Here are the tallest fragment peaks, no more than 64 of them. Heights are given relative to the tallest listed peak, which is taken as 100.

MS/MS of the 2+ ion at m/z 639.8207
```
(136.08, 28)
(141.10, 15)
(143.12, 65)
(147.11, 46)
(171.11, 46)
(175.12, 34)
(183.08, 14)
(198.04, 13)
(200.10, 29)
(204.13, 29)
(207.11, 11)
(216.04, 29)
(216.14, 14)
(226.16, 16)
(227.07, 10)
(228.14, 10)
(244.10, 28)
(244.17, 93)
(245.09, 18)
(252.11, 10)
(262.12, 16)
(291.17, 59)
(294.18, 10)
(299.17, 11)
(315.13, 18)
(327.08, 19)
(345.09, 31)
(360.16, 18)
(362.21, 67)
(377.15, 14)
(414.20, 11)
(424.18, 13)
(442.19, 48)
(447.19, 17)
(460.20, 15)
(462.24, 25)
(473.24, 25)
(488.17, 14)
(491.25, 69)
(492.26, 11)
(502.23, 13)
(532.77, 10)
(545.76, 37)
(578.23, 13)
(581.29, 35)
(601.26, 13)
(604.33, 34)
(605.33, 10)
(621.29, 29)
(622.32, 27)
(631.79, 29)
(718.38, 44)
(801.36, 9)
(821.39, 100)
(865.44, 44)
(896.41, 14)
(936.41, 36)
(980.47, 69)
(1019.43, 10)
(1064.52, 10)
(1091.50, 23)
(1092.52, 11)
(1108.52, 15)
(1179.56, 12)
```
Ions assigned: no ion series assigned
Top hit: unknown
Precursor neutral mass: 1277.627 Da

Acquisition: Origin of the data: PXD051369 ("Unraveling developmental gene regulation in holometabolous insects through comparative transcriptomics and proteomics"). Source organism: Bombyx mori. The sample: material: whole animal; time: pupa, day 3 post-pupation; stage: pupa. The digesting enzyme was trypsin. Measured on Orbitrap Exploris 480 (HCD).